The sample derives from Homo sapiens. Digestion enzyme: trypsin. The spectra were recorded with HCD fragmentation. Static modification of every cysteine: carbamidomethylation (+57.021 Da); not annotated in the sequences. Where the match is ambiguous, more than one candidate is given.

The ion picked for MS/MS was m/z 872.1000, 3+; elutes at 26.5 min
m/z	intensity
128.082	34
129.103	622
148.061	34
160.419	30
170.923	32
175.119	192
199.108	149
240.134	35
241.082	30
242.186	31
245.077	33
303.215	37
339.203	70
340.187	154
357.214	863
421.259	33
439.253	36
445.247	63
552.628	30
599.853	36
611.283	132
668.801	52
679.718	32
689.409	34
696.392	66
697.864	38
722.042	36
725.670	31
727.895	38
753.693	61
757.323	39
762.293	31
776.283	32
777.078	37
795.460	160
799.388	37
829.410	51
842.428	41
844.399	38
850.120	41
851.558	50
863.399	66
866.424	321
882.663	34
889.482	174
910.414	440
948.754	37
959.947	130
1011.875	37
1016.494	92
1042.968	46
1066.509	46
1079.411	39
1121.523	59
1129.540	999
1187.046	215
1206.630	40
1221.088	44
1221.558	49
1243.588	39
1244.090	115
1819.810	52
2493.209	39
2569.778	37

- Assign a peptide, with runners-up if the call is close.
  KLDPEIVPEEKDCGDAEGNSKKR (prob. 99%)

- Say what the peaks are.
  [(175.12, "y1"), (242.19, "b2"), (303.22, "y2"), (339.20, "b3-H2O"), (340.19, "b3-NH3"), (357.21, "b3"), (439.25, "int(PEIV)"), (445.25, "y8++"), (611.28, "y11++"), (668.80, "y12++"), (689.41, "y6"), (696.39, "b6"), (795.46, "b7"), (863.40, "b15++"), (866.42, "precursor-NH3+++"), (889.48, "y8"), (910.41, "y16++"), (959.95, "y17++"), (1016.49, "y18++"), (1129.54, "y20++"), (1187.05, "y21++"), (1221.56, "y11"), (1243.59, "y22++"), (1819.81, "y16")]